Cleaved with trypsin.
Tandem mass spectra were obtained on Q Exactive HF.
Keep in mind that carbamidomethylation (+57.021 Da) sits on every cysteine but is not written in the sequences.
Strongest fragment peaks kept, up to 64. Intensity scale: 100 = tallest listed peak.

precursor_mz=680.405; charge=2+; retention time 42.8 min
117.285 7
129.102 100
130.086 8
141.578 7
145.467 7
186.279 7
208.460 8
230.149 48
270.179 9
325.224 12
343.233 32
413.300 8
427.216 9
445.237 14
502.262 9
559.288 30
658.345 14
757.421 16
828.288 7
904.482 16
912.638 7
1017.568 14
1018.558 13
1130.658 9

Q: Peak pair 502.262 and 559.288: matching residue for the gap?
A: The distance between the peaks is 57.026, which fits the residue mass of glycine (G), 57.021.

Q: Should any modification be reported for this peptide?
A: The answer is no.

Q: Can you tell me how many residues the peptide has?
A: 14 amino acid residues.

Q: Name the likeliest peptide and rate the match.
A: TKIIFVVGGPGSGK
Probability correct: 99%
Other contenders: nothing close

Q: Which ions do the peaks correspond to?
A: y1-H2O = 129.102 | y1-NH3 = 130.086 | b2 = 230.149 | b3-H2O = 325.224 | b3 = 343.233 | y5 = 445.237 | y6 = 502.262 | y7 = 559.288 | y8 = 658.345 | y9 = 757.421 | y10 = 904.482 | y11 = 1017.568 | y12 = 1130.658

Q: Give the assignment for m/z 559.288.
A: m/z 559.288 represents y7, namely the last 7 residues (GGPGSGK), charge 1+.

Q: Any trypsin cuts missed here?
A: The chain stayed uncut after K2, which makes 1.